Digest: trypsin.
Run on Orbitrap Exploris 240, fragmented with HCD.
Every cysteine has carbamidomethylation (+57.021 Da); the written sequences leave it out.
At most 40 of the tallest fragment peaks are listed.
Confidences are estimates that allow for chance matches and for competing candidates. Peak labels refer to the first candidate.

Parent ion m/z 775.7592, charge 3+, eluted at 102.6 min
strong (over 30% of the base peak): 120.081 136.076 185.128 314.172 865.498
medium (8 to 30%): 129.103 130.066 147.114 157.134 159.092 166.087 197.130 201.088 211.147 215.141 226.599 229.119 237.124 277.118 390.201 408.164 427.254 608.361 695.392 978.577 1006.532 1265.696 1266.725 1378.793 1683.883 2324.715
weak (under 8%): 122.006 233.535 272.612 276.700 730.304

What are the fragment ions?
120.081 (Imm-F) | 129.103 (y(1)-18) | 147.114 (y(1)) | 157.134 (a(2)) | 185.128 (b(2)) | 201.088 (int(AE)) | 277.118 (int(FE)) | 314.172 (b(3)) | 427.254 (b(4)) | 608.361 (y(5)) | 695.392 (y(6)) | 865.498 (y(8)) | 978.577 (y(9)) | 1006.532 (y(18)(2+)) | 1265.696 (y(12)) | 1378.793 (y(13))

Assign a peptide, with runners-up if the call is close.
LAELMFEILSEALGLSPNHLK (99%)